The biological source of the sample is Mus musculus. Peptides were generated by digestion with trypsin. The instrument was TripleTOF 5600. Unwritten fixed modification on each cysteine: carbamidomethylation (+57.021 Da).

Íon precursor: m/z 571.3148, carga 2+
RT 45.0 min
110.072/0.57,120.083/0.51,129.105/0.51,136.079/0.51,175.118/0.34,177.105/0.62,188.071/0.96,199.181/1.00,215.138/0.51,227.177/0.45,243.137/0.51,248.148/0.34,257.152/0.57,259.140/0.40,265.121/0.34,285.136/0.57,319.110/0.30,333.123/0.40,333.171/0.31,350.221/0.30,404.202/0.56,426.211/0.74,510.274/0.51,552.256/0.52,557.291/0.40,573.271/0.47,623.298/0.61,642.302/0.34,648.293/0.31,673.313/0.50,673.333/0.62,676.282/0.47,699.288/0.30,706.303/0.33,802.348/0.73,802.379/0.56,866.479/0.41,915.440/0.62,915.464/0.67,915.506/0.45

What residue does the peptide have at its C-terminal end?
R, arginine.

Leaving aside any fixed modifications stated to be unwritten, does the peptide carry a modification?
No, none to report.

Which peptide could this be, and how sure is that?
* LIIEYAYTR (prob. 0.99)

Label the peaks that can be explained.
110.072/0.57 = unknown,120.083/0.51 = unknown,129.105/0.51 = unknown,136.079/0.51 = immonium Y,175.118/0.34 = y1,177.105/0.62 = unknown,188.071/0.96 = unknown,199.181/1.00 = a2,215.138/0.51 = unknown,227.177/0.45 = b2,243.137/0.51 = unknown,248.148/0.34 = unknown,257.152/0.57 = unknown,259.140/0.40 = y2-NH3,265.121/0.34 = unknown,285.136/0.57 = unknown,319.110/0.30 = unknown,333.123/0.40 = unknown,333.171/0.31 = unknown,350.221/0.30 = unknown,404.202/0.56 = unknown,426.211/0.74 = unknown,510.274/0.51 = y4,552.256/0.52 = unknown,557.291/0.40 = unknown,573.271/0.47 = unknown,623.298/0.61 = unknown,642.302/0.34 = unknown,648.293/0.31 = unknown,673.313/0.50 = unknown,673.333/0.62 = y5,676.282/0.47 = unknown,699.288/0.30 = unknown,706.303/0.33 = unknown,802.348/0.73 = unknown,802.379/0.56 = y6,866.479/0.41 = b7,915.440/0.62 = unknown,915.464/0.67 = y7,915.506/0.45 = unknown

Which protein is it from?
Kelch-like protein 10 (Klhl10, Q9D5V2), residues 92 to 100.

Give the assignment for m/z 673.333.
m/z 673.333 is due to y5, that is, the last 5 residues (YAYTR), charge 1+.

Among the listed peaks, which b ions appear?
b2 and b7.